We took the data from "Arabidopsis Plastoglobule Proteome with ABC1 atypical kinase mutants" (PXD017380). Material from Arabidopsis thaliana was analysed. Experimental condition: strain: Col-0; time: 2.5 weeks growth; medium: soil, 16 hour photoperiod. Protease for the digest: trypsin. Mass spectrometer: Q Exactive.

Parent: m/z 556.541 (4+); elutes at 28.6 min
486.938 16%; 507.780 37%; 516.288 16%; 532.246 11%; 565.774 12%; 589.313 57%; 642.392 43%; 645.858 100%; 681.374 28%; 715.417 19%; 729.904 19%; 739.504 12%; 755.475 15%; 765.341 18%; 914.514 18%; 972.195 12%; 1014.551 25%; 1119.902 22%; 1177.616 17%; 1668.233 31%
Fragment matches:
y7 715.417
y10 +GEL 1014.551
y10++ 507.780
y11 +Y 1177.616
y11++ 589.313
y12++ +L 645.858
y13++ +A 681.374
y14++ +P 729.904
y14+++ 486.938
b6 765.341
b4-H2O 532.246
Best match: EKYETNPALYGELAKGQSPK (prob. 0.90)
Mods: none; Monoisotopic mass: 2222.1219 Da; Explained intensity: 66%; Backbone bonds with an ion: 6 of 19; Observed mass: 2222.135 Da; Order not fixed by the main ion series: E1-N6, G11-L13, A14-K20